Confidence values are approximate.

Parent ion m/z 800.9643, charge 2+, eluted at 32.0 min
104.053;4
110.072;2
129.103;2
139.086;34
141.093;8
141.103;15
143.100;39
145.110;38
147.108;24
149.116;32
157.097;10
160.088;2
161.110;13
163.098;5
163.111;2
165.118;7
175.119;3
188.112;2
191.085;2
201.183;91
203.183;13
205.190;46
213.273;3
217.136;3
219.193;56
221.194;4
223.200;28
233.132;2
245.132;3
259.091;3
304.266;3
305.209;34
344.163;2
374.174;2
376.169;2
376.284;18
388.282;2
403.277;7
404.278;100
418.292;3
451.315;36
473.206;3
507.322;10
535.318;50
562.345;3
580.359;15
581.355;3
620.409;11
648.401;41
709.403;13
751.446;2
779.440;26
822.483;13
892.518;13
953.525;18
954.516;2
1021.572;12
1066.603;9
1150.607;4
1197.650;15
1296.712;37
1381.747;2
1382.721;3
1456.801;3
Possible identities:
  (itraq8)-VMIMLEEK(itraq8) | firm, 99%
Mass error: -3.1 ppm | Share of listed intensity explained: 45% | Backbone bonds with an ion: 7 of 7 | Precursor neutral mass: 1599.914 Da | Stretches of unproven order: none
Peak assignments: M immonium at 104.053, int MI-CO at 217.136, int MI at 245.132, int EE at 259.091, whole tag at 305.209, int MLE at 374.174, int MIM at 376.169, a1 at 376.284, b1 at 404.278, y1 at 451.315, a2 at 507.322, b2 at 535.318, y2-H2O at 562.345, y2 at 580.359, a3 at 620.409, b3 at 648.401, y3 at 709.403, a4 at 751.446, b4 at 779.440, y4 at 822.483, b5 at 892.518, y5 at 953.525, b6 at 1021.572, y6 at 1066.603, b7 at 1150.607, y7 at 1197.650

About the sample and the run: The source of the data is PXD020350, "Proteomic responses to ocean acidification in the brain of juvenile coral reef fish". This sample is of Acanthochromis polyacanthus origin. Whole brain proteins from AllPrep flow-through, acetone precipitated, urea lysis, trypsin digestion, Sep-Pak desalting, iTRAQ 8-plex labelling of pooled samples, SCX fractionation into 15 fractions, nanoLC-MS/MS on Q Exactive HF, positive mode, top-10 HCD, three technical replicates. Sample details: material: whole brain; time: juvenile, 5 weeks old; extract: protein, tryptic peptides, SCX fractionated; mixed channels: control and elevated CO2 (short-term, long-term, inter-generational) for sensitive and tolerant parental phenotypes. Proteins were subjected to digestion with trypsin. The data come from Q Exactive HF.